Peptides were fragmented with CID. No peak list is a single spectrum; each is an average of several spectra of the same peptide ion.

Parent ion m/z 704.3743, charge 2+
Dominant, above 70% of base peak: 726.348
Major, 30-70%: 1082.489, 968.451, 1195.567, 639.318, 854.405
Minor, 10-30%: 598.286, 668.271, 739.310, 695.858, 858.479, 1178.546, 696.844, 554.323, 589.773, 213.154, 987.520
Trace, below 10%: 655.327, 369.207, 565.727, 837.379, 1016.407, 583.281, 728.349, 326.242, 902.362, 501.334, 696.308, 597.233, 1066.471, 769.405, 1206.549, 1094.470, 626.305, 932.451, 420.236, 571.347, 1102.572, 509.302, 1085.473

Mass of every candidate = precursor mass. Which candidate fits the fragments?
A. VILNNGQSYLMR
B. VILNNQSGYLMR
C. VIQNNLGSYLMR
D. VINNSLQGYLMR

B
Series b and y, matched ions: 9 for A, 12 for B, 6 for C and 6 for D.

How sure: 99%
Labelled peaks: b2 213.15, b3 326.24, b5 554.32, y10-NH3 2+ 589.77, y10 2+ 598.29, y5 639.32, prec-NH3 2+ 695.86, y6 726.35, b7 769.41, y7-NH3 837.38, y7 854.41, y8 968.45, y9 1082.49, b10 1102.57, y10-NH3 1178.55, y10 1195.57